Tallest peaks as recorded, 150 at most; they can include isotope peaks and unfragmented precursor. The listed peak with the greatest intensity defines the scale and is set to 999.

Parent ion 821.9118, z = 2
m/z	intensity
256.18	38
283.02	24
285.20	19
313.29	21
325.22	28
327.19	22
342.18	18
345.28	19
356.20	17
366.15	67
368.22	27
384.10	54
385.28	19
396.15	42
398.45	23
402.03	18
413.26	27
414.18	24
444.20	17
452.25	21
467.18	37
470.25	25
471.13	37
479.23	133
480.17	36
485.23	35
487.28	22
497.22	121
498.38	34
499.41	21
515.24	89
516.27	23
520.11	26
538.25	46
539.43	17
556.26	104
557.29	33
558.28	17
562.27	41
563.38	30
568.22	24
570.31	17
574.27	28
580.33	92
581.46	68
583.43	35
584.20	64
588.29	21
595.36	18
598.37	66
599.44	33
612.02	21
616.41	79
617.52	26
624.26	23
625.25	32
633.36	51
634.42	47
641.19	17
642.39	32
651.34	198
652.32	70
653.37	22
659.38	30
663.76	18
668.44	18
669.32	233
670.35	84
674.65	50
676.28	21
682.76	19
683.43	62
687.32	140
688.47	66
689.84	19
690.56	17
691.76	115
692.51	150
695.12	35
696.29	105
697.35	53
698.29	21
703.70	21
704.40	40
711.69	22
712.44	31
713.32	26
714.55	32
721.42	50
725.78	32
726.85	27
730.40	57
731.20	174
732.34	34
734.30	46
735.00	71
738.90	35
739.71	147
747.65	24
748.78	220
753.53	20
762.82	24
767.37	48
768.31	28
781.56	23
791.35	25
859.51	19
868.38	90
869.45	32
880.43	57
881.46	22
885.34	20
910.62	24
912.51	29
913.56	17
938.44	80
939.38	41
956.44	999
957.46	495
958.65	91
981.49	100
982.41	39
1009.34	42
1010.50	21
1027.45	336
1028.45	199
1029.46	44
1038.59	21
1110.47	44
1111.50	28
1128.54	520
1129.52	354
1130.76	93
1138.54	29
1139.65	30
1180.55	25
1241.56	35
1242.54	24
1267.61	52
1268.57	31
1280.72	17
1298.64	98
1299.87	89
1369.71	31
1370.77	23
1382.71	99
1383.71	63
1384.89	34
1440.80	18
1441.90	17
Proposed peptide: TTAAGITAPKPEEDLE
Conf.: near certain, 99%
Elemental formula: C70H115N17O28
Calculated monoisotopic mass: 1641.8097 Da
Precursor error: -0.4 ppm
Explained intensity: 54%
Bonds covered: 10 of 15
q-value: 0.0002
Protein: Probable 3-mercaptopyruvate sulfurtransferase (tum1, Q9USJ1)
Protein's organism: Schizosaccharomyces pombe
Neutral mass: 1641.809 Da
Fragment annotation: 956.44 y(8), 1128.54 y(10), 957.46 y(8) isotope, 1129.52 y(10) isotope, 1027.45 y(9), 669.32 b(8)-H2O, 1028.45 y(9) isotope, 731.20 y(6), 687.32 b(8), 479.23 y(8)++, 497.22 b(6)-H2O, 691.76 b(14)++, 1382.71 b(14), 1298.64 y(12), 515.24 b(6), 670.35 b(8)-H2O isotope, 938.44 y(8)-H2O, 616.41 b(7), 688.47 b(8) isotope, 598.37 b(7)-H2O, 1383.71 b(14) isotope, 384.10 b(5)-H2O, 1267.61 b(13), 1110.47 y(10)-H2O, 256.18 b(3)-H2O, 1241.56 y(11), 498.38 b(6)-H2O isotope, 732.34 y(6) isotope, 599.44 b(7)-H2O isotope, 1268.57 b(13) isotope, 1369.71 y(13), 1138.54 b(12), 912.51 b(10), 617.52 b(7) isotope, 1242.54 y(11) isotope, 1370.77 y(13) isotope, 516.27 b(6) isotope, 327.19 b(4)-H2O, 588.29 a(7), 385.28 b(5)-H2O isotope, 913.56 b(10) isotope

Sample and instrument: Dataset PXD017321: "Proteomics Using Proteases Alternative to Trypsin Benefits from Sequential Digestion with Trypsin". Sample source (organism): Schizosaccharomyces pombe OY26. Sample details: strain: oy26; material: whole cell lysate; extract: in-gel digest with GluC. Digested with Glu-C. Spectra were recorded on LTQ Orbitrap Elite using CID fragmentation. Expect fragment mass errors of up to 0.5 m/z.